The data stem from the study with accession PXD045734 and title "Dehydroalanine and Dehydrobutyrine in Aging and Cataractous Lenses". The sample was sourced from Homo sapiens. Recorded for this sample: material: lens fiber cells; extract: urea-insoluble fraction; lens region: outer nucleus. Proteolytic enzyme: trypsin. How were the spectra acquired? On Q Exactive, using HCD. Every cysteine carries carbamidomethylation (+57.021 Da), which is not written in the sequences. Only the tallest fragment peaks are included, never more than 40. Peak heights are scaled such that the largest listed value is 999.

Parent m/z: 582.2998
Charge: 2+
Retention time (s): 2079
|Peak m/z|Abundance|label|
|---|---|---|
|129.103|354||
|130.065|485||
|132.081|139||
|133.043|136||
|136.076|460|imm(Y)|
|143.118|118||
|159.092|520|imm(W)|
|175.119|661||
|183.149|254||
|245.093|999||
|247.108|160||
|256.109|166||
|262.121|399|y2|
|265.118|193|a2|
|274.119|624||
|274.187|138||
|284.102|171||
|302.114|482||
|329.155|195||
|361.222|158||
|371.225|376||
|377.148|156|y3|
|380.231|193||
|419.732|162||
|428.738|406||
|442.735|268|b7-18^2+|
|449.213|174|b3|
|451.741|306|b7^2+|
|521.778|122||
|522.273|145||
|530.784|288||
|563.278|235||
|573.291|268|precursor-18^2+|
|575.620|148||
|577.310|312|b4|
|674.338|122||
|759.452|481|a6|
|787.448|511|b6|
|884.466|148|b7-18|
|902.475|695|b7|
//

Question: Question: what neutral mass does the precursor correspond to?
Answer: In daltons, 1162.585, from (m/z − 1.00728) × 2.

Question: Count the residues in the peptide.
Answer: It contains 9 residues.

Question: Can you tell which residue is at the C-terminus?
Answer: Residue: glycine (G).

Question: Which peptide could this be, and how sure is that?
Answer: EYRKPIDWG
Reliability: 98%